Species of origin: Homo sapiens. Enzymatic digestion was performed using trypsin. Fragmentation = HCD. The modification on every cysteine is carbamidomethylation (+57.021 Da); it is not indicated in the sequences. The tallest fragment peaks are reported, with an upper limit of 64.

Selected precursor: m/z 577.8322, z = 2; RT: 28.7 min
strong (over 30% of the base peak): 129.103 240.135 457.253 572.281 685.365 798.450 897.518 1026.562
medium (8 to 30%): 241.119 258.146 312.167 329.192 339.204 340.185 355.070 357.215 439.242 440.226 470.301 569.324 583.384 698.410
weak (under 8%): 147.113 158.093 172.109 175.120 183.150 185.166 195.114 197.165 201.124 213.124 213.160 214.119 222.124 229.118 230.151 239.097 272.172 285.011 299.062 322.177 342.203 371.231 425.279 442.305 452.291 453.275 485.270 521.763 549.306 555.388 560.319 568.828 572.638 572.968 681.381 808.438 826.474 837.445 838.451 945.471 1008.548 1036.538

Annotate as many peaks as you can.
897.518 y8; 457.253 y4; 798.450 y7; 1026.562 y9; 685.365 y6; 572.281 y5; 240.135 b2-H2O; 357.215 b3; 329.192 y3; 258.146 b2; 470.301 b4; 569.324 p-NH3^2; 698.410 b6; 339.204 b3-H2O; 440.226 y4-NH3; 439.242 y4-H2O; 241.119 b2-NH3; 583.384 b5; 312.167 y3-NH3; 340.185 b3-NH3; 442.305 a4; 175.120 y1; 1008.548 y9-H2O; 568.828 p-H2O^2; 342.203 int. EVL; 555.388 a5; 453.275 b4-NH3; 826.474 b7; 229.118 int. EV; 452.291 b4-H2O; 213.160 int. VL; 185.166 int. VL-CO; 201.124 int. EV-CO; 230.151 a2; 681.381 b6-NH3; 158.093 y1-NH3

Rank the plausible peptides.
#1 KEVLLDQPGR (99%)

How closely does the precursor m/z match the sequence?
Expected m/z 577.8300; deviation +3.7 ppm.

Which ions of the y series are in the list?
y1, y3, y4, y5, y6, y7, y8 and y9.

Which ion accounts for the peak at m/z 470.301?
That's b4 at m/z 470.301, in other words the first 4 residues (KEVL), charge 1+.